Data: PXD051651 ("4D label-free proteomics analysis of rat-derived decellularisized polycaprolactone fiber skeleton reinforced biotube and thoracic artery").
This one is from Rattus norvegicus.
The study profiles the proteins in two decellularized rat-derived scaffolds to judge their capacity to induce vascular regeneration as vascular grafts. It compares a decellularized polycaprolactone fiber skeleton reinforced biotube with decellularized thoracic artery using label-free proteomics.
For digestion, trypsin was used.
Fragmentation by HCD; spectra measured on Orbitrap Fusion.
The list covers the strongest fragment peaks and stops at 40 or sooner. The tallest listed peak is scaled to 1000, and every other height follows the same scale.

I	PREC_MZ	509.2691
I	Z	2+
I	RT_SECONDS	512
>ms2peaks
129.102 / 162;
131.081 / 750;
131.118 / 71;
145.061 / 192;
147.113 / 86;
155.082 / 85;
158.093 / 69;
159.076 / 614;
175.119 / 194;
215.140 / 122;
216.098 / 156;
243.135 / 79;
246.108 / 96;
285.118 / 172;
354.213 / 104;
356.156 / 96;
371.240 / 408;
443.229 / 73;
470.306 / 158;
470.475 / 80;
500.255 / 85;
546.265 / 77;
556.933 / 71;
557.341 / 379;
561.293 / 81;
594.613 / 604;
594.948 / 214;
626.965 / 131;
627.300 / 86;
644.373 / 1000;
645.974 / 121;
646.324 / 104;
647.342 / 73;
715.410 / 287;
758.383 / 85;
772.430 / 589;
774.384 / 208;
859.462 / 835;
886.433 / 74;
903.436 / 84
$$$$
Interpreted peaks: 131.081 (a2), 145.061 (int(SG)), 158.093 (y1-NH3), 159.076 (b2), 175.119 (y1), 216.098 (int(ASG)), 246.108 (b3), 285.118 (b4-H2O), 354.213 (y3-NH3), 356.156 (b5-H2O), 371.240 (y3), 470.306 (y4), 557.341 (y5), 644.373 (y6), 715.410 (y7), 772.430 (y8), 859.462 (y9)
Best candidate: SASGASSVPVR (prob. 99%)
Formula: C41H72N14O16
Theoretical neutral mass: 1016.5251 Da
Precursor mass error: -1.4 ppm
Matched intensity: 68%
Bonds covered: 8 of 10
Source protein: Heparan sulfate proteoglycan 2 (Hspg2, F1LTJ5)
Residues: 2059-2069
Organism: Rattus norvegicus
Termini: one end was not made by the enzyme
Order taken from the database: S1-A2, P9-V10